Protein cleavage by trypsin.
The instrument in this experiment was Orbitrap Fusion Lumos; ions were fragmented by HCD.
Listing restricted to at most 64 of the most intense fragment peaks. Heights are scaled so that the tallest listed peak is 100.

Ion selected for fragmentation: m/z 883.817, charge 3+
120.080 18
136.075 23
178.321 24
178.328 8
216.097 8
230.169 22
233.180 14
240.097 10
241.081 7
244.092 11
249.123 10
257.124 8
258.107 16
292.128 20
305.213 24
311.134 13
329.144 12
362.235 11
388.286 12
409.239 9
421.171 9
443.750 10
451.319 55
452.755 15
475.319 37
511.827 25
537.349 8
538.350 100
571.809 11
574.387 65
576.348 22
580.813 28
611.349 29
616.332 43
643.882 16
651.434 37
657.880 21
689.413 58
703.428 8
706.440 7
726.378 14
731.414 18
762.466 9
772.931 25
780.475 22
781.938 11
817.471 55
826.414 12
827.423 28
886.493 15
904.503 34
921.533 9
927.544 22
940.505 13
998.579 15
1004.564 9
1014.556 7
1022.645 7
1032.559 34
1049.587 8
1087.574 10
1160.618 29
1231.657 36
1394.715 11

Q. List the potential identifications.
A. [+304.2071]-K[+304.2071]IGDEYFTFITDC[+57.0215]K[+304.2071] [0.99]

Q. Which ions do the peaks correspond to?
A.
| m/z | ion |
|---|---|
| 120.080 | immonium F |
| 136.075 | immonium Y |
| 305.213 | intact tag |
| 451.319 | y1 |
| 511.827 | b4++ |
| 576.348 | b5++ |
| 611.349 | y2 |
| 657.880 | b6++ |
| 726.378 | y3 |
| 731.414 | b7++ |
| 772.931 | b8-H2O++ |
| 781.938 | b8++ |
| 827.423 | y4 |
| 940.505 | y5 |
| 1022.645 | b4 |
| 1087.574 | y6 |

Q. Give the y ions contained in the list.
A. y1, y2, y3, y4, y5 and y6.

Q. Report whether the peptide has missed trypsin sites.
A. 1, on the C-terminal side of K1.

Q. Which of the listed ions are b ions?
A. b4, b5, b6, b7 and b8.